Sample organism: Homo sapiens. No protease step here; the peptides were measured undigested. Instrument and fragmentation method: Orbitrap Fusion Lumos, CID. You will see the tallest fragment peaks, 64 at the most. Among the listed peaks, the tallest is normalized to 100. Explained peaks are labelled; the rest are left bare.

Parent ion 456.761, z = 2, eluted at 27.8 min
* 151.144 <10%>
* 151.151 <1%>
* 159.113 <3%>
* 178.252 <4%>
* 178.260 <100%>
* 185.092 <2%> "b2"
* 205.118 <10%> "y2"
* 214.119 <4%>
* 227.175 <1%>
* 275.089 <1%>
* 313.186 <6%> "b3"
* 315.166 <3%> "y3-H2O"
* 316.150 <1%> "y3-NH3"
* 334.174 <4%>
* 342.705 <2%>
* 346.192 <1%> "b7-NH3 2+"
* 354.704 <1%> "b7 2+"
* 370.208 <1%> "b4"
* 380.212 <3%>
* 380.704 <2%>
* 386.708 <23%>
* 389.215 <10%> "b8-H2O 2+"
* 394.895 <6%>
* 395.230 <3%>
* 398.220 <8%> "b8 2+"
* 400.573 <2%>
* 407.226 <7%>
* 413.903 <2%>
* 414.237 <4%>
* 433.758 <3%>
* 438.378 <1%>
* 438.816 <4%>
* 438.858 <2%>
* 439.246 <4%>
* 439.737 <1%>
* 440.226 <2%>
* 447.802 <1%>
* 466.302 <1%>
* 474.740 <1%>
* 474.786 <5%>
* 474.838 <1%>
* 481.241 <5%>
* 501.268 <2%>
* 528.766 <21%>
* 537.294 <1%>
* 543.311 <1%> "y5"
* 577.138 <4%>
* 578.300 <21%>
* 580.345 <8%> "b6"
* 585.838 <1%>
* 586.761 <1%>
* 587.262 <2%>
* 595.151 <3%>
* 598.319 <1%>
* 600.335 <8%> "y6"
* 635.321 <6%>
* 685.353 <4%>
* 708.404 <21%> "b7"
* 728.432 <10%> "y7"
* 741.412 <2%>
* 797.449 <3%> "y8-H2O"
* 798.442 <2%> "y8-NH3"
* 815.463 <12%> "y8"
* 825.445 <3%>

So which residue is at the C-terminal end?
V, valine.

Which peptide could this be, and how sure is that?
PSKGPLQSV [0.99]

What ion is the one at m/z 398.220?
m/z 398.220 = b8 2+; the first 8 residues (PSKGPLQS), charge 2+.